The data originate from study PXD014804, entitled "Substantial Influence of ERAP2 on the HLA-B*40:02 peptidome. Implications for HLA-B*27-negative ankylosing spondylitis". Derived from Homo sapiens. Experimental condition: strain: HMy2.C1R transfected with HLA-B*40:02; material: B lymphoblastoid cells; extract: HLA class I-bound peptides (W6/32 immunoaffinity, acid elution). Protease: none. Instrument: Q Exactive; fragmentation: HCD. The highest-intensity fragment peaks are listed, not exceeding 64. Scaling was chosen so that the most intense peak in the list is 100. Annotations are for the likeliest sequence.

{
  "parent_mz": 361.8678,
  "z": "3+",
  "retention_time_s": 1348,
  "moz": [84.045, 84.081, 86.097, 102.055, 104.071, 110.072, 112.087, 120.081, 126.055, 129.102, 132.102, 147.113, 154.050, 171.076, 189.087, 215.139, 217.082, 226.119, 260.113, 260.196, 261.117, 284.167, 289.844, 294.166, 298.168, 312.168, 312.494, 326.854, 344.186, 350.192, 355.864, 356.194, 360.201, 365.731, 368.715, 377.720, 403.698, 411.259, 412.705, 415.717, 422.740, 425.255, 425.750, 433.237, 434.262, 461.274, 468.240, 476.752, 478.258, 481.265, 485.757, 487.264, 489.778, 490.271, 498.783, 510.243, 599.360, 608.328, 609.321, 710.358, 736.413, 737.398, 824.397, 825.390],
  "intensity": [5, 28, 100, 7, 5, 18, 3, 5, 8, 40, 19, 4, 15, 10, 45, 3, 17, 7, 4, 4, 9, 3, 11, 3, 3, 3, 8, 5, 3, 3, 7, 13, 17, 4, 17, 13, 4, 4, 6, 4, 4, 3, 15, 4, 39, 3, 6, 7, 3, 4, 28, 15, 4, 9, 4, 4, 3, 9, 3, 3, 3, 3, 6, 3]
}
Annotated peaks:
mz,ion
132.102,y1
260.196,y2
461.274,y4
365.731,y6 2+
434.262,y7 2+
289.844,y7 3+
498.783,y8 2+
217.082,b2
510.243,b4
312.168,b5 2+
710.358,b6
824.397,b7
412.705,b7 2+
476.752,b8 2+
425.255,y7-H2O 2+
425.750,y7-NH3 2+
489.778,y8-H2O 2+
490.271,y8-NH3 2+
403.698,b7-H2O 2+
468.240,b8-NH3 2+
189.087,a2
355.864,prec-H2O 3+
356.194,prec-NH3 3+
294.166,HR internal
84.045,Imm-E-H2O
84.081,Imm-K-NH3
86.097,Imm-L/I
102.055,Imm-E
110.072,Imm-H
112.087,Imm-R-NH3
Sequence: SEHRLSNKL 99%
Elemental formula: C45H78N16O15 | Theoretical neutral mass: 1082.5833 Da | Cleavages seen: 8 of 8 | Measured neutral mass: 1082.582 Da | Residues whose order the peaks leave open: none